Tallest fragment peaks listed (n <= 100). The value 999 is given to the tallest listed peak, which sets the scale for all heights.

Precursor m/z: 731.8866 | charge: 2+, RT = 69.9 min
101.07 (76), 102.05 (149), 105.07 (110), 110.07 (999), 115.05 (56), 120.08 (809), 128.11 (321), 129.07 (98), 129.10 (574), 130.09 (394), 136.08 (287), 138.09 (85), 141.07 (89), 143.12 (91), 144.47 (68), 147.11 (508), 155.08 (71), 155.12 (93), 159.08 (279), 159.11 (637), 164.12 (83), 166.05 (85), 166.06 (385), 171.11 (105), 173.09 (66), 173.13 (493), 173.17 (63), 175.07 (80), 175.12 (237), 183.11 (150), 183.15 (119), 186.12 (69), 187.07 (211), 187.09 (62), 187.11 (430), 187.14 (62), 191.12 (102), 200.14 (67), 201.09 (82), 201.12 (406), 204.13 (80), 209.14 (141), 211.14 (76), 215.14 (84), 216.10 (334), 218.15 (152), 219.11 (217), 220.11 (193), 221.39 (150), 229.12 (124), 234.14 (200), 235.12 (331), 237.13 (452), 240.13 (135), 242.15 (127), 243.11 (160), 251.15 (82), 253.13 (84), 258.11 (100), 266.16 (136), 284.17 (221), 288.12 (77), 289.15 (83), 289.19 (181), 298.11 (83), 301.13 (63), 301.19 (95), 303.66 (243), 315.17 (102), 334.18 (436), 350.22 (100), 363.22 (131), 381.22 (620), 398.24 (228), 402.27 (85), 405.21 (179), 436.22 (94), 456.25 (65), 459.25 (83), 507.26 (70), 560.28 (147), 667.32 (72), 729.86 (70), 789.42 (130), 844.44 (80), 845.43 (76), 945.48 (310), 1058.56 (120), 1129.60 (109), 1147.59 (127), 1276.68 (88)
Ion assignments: -
Sequences that fit: unidentified

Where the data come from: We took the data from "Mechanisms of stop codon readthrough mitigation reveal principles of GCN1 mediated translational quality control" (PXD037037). Organisms in this study: Caenorhabditis elegans and Homo sapiens. Digestion enzyme: trypsin. Data were collected with HCD fragmentation on Q Exactive HF.